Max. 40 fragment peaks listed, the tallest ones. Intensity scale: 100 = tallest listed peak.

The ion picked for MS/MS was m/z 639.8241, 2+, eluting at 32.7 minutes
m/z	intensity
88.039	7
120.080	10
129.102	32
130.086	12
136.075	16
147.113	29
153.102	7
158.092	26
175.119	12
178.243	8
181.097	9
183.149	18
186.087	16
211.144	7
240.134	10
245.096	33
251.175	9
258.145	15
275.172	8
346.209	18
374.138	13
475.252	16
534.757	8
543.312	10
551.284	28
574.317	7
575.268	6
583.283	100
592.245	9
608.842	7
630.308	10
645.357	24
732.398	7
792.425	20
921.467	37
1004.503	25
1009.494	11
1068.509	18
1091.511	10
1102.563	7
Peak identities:
m/z 147.113: y1
m/z 275.172: y2
m/z 346.209: y3
m/z 475.252: y4
m/z 574.317: y5
m/z 645.357: y6
m/z 792.425: y7
m/z 921.467: y8
m/z 1068.509: y9
m/z 534.757: y9++
m/z 583.283: y10++
m/z 211.144: b2
m/z 129.102: y1-H2O
m/z 130.086: y1-NH3
m/z 258.145: y2-NH3
m/z 1004.503: y9-CH4SO
m/z 551.284: y10-CH4SO++
m/z 183.149: a2
m/z 245.096: internal-PM(ox)
m/z 374.138: internal-PM(ox)E
m/z 592.245: internal-PM(ox)EFA
m/z 120.080: immonium F
First choice: LPM(ox)EFAVEAQK
ID confidence: 99%
Modifications: oxidation on M3
Chemical formula: C57H91N13O18S
Calculated mass: 1277.6326 Da
Precursor error: +0.8 ppm
Bond coverage: 10 of 10
Order not fixed by the main ion series: none

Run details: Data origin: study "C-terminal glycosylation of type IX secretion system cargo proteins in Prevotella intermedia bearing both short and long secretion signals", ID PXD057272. The sample derives from Prevotella intermedia ATCC 25611 = DSM 20706. Sample conditions: strain: ATCC 25611; medium: brain-heart infusion and tryptic soy broth with hemin, vitamin K and cysteine; time: 24 h growth. Cleavage enzyme: trypsin. For these measurements the instrument was Orbitrap Fusion Lumos.